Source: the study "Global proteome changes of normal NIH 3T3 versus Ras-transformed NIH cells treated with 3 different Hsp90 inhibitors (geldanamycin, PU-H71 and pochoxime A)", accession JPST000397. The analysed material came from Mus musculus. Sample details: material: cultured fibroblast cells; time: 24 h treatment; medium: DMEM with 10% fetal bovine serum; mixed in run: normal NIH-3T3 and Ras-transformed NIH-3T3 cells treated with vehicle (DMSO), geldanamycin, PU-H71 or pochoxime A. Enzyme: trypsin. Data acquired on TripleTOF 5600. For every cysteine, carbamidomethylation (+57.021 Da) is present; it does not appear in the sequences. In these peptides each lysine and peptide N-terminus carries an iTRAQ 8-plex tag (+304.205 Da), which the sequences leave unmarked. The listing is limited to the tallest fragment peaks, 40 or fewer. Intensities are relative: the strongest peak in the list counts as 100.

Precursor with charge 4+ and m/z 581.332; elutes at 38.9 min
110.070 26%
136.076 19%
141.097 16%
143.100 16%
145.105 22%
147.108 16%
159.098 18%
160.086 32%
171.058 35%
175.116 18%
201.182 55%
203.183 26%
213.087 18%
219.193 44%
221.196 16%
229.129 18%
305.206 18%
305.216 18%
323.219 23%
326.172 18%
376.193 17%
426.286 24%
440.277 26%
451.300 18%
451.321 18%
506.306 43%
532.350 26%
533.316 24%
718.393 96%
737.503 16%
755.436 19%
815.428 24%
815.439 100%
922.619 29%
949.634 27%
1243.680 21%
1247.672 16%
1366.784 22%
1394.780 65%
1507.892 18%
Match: KNVLCGNIPPDLFAR
Certainty: secure
Chemical formula: C90[13C]14H172N28[15N]2O27S
Theoretical neutral mass: 2321.3139 Da
Explained intensity: 45%
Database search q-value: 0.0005
Organism: Mus musculus
Neutral mass: 2321.299 Da
Order not shown by the fragments: V3-L4, C5-N7, P10-D11, L12-A14
Matched peaks: 175.116 is y1; 506.306 is y4; 718.393 is y6; 815.439 is y7; 737.503 is b1; 426.286 is b2^2; 532.350 is b4^2; 1394.780 is b7; 1507.892 is b8; 229.129 is y2-NH3; 376.193 is y3-NH3; 922.619 is a3; 213.087 is internal PD; 326.172 is internal PDL